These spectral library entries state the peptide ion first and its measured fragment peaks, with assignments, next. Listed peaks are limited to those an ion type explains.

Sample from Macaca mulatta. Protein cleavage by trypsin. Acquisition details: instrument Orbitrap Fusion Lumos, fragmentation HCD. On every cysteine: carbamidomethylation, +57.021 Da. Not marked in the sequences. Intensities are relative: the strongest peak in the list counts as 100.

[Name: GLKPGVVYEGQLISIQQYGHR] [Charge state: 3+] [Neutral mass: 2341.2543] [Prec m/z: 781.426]
n|m/e|I|Ion
1|988.50|100.00|y8
2|1023.04|51.17|y18^2 13C
3|1101.58|43.48|y9
4|788.38|41.36|y6
5|1022.54|33.96|y18^2
6|901.47|22.29|y7
7|1214.67|21.66|y10
8|660.33|19.79|y5
9|1128.61|18.88|b11
10|254.15|16.53|int(PGV)
11|532.26|15.33|y4
12|1399.74|15.10|y12
13|369.20|14.20|y3
14|353.22|13.40|int(PGVV)
15|1241.69|13.23|b12
16|175.12|11.19|y1
17|1528.79|10.39|y13
18|1691.84|8.62|y14
19|971.48|8.40|y8-17
20|651.42|8.34|b7
21|645.33|8.00|int(PGVVYE)
22|771.36|7.27|y6-17
23|1014.03|6.11|y18-17^2
24|494.75|5.98|y8^2
25|1000.54|5.44|b10
26|814.48|5.42|b8
27|516.28|5.37|int(PGVVY)
28|552.35|5.35|b6
29|551.30|4.72|y9^2
30|293.11|4.16|int(YE)
31|1342.73|4.16|y11
32|895.97|4.03|y15^2
33|382.25|3.96|int(KPGV)
34|1354.78|3.81|b13
35|1013.53|3.78|y18-18^2
36|312.18|3.56|y2
37|226.16|3.38|int(KP)
38|1197.64|3.38|y10-17
39|299.21|3.31|b3
40|478.20|3.25|int(YEGQ)
41|643.29|3.24|y5-17
42|186.09|3.23|int(GQ)
43|315.13|3.17|int(EGQ)
44|396.26|3.17|b4
45|451.24|3.11|y7^2
Assignment confidence: 0.99

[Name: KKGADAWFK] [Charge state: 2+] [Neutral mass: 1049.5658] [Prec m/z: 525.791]
n|m/e|I|Ion
1|794.39|100.00|y7
2|129.10|86.73|y1-18
3|922.48|62.26|y8
4|147.11|32.50|y1
5|461.74|31.13|y8^2
6|294.18|26.17|y2
7|517.28|24.84|precursor-17^2
8|904.47|21.71|b8
9|551.30|19.87|y4
10|757.40|19.18|b7
11|130.09|16.32|y1-17
12|500.29|13.46|b5
13|257.20|10.92|b2
14|240.17|9.08|b2-17
15|120.08|8.26|Imm-F
16|159.09|7.23|Imm-W
Assignment confidence: 0.99

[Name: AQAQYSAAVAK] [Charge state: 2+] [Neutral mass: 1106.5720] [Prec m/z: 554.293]
n|m/e|I|Ion
1|908.48|100.00|y9
2|200.10|79.93|b2
3|709.39|46.53|y7
4|183.08|44.34|b2-17
5|546.33|24.67|y6
6|837.45|24.50|y8
7|271.14|18.73|b3
8|218.15|13.35|y2
9|820.42|11.79|y8-17
10|509.77|9.60|y10-18^2
11|1019.51|9.08|y10-17
12|459.29|9.07|y5
13|317.22|7.60|y3
14|388.26|7.43|y4
15|172.11|5.23|a2
16|129.10|4.78|y1-18
17|147.11|4.14|y1
18|819.43|3.86|y8-18
19|393.18|3.82|int(YSAA)
20|891.46|3.75|y9-17
21|410.22|2.93|y8-18^2
22|254.11|2.86|b3-17
23|329.18|2.48|int(SAAV)
24|363.17|2.37|int(AQY)
25|399.20|2.26|b4
26|328.16|1.78|int(QAQ)
27|382.17|1.73|b4-17
28|253.13|1.61|b3-18
29|130.09|1.31|y1-17
30|230.11|1.28|int(SAA)
Assignment confidence: 0.99

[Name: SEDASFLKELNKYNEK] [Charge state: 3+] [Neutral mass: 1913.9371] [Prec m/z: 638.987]
n|m/e|I|Ion
1|849.94|100.00|y14^2
2|189.09|67.38|a2
3|217.08|50.98|b2
4|756.91|40.75|y12^2
5|332.11|32.59|b3
6|792.42|31.49|y13^2
7|1037.53|21.20|y8
8|1165.62|18.47|y9
9|713.38|15.44|y11^2
10|840.93|15.16|y14-18^2
11|908.48|13.73|y7
12|820.41|12.67|b14^2
13|795.40|12.38|y6
14|553.26|12.01|y4
15|390.20|10.52|y3
16|199.07|9.69|b2-18
17|891.46|9.06|y7-17
18|783.92|8.84|y13-17^2
19|914.45|8.17|y15^2
20|583.32|8.00|y9^2
21|681.37|7.57|y5
22|159.08|7.56|int(AS)
Assignment confidence: 0.99

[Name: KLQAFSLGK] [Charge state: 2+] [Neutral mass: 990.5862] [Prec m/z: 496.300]
n|m/e|I|Ion
1|129.10|100.00|y1-18
2|863.50|61.84|y8
3|750.42|55.32|y7
4|204.13|43.35|y2
5|622.36|31.87|y6
6|733.40|28.66|y7-17
7|487.79|23.79|precursor-17^2
8|147.11|18.78|y1
9|404.25|16.60|y4
10|242.19|12.47|b2
11|551.32|12.07|y5
12|186.12|11.16|y2-18
13|317.22|8.96|y3
14|788.47|8.83|b7
15|732.41|8.22|y7-18
16|130.09|7.79|y1-17
17|675.39|7.61|b6
18|120.08|7.08|Imm-F
19|187.11|6.68|y2-17
20|224.18|6.54|b2-18
21|225.16|5.37|b2-17
22|353.22|5.23|b3-17
23|101.11|5.00|a1
24|845.50|4.75|b8
25|370.24|4.31|b3
26|212.14|4.17|b4-18^2
27|242.15|3.45|int(LQ)
28|200.10|3.30|int(QA)
29|101.07|3.25|Imm-Q
Assignment confidence: 0.99